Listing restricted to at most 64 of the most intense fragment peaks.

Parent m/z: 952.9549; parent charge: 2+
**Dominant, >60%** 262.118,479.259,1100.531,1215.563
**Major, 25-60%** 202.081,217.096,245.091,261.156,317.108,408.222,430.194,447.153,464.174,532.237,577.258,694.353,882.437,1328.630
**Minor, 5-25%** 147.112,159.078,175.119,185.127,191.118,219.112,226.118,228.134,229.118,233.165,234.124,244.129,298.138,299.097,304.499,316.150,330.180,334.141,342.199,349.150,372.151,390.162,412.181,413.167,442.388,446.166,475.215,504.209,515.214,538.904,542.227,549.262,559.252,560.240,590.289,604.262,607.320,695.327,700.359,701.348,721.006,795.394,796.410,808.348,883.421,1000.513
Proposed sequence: FNSDLIDFASTSQAFNK
How sure: confident, 99%
Error: +0.0 ppm
Matched intensity: 75%
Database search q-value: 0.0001
Protein: Calmin (CLMN, Q96JQ2)
Position in protein: 566-582
Order taken from the database: F1-N2, F8-A9
Fragment assignments: 1215.563 [y(11)], 262.118 [b(2)], 479.259 [y(4)], 1100.531 [y(10)], 882.437 [y(8)], 464.174 [b(4)], 261.156 [y(2)], 317.108 [internal NSD], 408.222 [y(3)], 694.353 [y(6)], 577.258 [b(5)], 202.081 [internal NS], 1328.630 [y(12)], 430.194 [internal NSDL], 447.153 [b(4)-17], 245.091 [b(2)-17], 316.150 [internal SDL], 147.112 [y(1)], 349.150 [b(3)], 549.262 [a(5)], 219.112 [internal FA], 446.166 [b(4)-18], 795.394 [y(7)], 560.240 [b(5)-17], 191.118 [internal FA-28], 607.320 [y(5)], 559.252 [b(5)-18], 299.097 [internal NSD-18], 342.199 [internal DLI], 234.124 [a(2)], 229.118 [internal DL], 334.141 [internal DFA], 298.138 [internal SDL-18], 590.289 [y(5)-17], 244.129 [y(2)-17], 159.078 [internal AS]

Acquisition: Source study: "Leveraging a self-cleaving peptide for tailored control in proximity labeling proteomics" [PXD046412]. Sample organism: Homo sapiens. Sample conditions: material: cells; extract: streptavidin pull-down of biotinylated proteins. Proteins were cut into peptides with trypsin. The measurements were made on Q Exactive HF. Fragments with a clear isotope pattern were recalculated as singly charged ions.